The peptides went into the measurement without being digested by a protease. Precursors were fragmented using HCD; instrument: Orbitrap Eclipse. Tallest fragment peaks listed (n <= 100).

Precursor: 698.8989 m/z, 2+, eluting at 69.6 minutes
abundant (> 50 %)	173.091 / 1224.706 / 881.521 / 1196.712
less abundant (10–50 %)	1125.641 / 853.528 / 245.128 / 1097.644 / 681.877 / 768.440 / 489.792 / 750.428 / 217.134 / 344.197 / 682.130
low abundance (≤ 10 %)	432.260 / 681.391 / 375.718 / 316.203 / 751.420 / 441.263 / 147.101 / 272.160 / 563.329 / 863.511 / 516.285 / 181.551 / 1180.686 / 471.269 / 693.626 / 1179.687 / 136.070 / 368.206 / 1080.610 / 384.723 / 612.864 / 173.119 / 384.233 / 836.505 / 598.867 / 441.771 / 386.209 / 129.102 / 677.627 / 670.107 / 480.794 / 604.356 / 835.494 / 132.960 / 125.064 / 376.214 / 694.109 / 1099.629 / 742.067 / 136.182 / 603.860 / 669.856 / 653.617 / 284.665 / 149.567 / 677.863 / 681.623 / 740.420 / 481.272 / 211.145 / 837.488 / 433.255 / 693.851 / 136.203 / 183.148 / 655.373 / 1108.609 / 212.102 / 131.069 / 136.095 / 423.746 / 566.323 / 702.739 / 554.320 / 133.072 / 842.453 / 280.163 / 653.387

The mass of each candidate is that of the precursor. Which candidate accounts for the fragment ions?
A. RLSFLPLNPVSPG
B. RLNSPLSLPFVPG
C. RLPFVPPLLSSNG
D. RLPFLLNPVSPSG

B
Matched ions (b and y): 3 for A, 15 for B, 1 for C and 0 for D.

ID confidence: confident
Matched peaks:
mz,ion
173.09,y2+
272.16,y3+
516.29,y5+
384.23,b3+
471.27,b4+
681.39,b6+
768.44,b7+
384.72,b7++
881.52,b8+
441.26,b8++
489.79,b9++
1125.64,b10+
563.33,b10++
1224.71,b11+
612.86,b11++
750.43,b7-H2O+
751.42,b7-NH3+
375.72,b7-H2O++
376.21,b7-NH3++
863.51,b8-H2O+
432.26,b8-H2O++
480.79,b9-H2O++
481.27,b9-NH3++
1108.61,b10-NH3+
554.32,b10-H2O++
603.86,b11-H2O++
604.36,b11-NH3++
853.53,a8+
1097.64,a10+
1196.71,a11+
183.15,internal-PL-CO
211.15,internal-PL
217.13,internal-PF-CO
245.13,internal-PF
344.20,internal-PFV